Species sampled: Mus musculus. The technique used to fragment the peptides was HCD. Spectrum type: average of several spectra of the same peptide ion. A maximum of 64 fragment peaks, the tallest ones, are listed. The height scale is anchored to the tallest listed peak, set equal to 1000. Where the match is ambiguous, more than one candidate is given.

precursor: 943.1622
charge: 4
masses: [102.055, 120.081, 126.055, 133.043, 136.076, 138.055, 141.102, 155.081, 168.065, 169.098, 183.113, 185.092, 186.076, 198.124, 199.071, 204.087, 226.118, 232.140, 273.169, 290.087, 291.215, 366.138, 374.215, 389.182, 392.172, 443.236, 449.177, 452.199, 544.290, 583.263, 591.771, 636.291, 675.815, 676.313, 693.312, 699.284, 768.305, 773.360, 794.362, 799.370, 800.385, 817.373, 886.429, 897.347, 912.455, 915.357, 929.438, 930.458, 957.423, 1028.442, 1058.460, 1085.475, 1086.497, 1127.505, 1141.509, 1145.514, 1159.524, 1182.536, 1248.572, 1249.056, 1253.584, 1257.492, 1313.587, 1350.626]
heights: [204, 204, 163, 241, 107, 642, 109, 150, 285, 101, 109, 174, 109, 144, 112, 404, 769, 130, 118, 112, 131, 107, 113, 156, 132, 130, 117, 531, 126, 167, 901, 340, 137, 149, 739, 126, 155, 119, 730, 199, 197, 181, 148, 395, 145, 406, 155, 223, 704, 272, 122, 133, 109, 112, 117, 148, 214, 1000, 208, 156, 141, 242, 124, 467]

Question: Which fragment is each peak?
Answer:
* 232.14 = y2
* 392.17 = y3
* 636.29 = y5
* 693.31 = y6
* 794.36 = y7
* 957.42 = y8
* 1085.48 = y9
* 1182.54 = y10
* 591.77 = y10++
* 1350.63 = y12
* 675.82 = y12++
* 273.17 = b1
* 374.22 = b2
* 699.28 = b5
* 915.36 = b7
* 1028.44 = b8
* 583.26 = y10-NH3++
* 443.24 = b3-H3PO4
* 544.29 = b4-H3PO4
* 768.31 = b6-H2O
* 817.37 = b7-H3PO4
* 897.35 = b7-H2O
* 930.46 = b8-H3PO4
* 1257.49 = b10-H2O
* 141.10 = PA-CO internal
* 155.08 = PG internal
* 169.10 = PA internal
* 185.09 = SP internal
* 198.12 = PQ-CO internal
* 226.12 = PQ internal
* 389.18 = PQY internal
* 102.06 = E immonium
* 120.08 = F immonium
* 133.04 = C(cam) immonium
* 136.08 = Y immonium
* 676.31 = y12++ iso1
* 1086.50 = y9 iso1

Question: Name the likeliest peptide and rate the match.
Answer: [iTRAQ4plex]-QTS[Phospho]TGSELC[Carbamidomethyl]SPGPGSGSFLEESPAPQYTGPFC[Carbamidomethyl]GR (confidence 85%); or [iTRAQ4plex]-QTST[Phospho]GSELC[Carbamidomethyl]SPGPGSGSFLEESPAPQYTGPFC[Carbamidomethyl]GR (confidence 5%); or [iTRAQ4plex]-QT[Phospho]STGSELC[Carbamidomethyl]SPGPGSGSFLEESPAPQYTGPFC[Carbamidomethyl]GR (confidence 5%)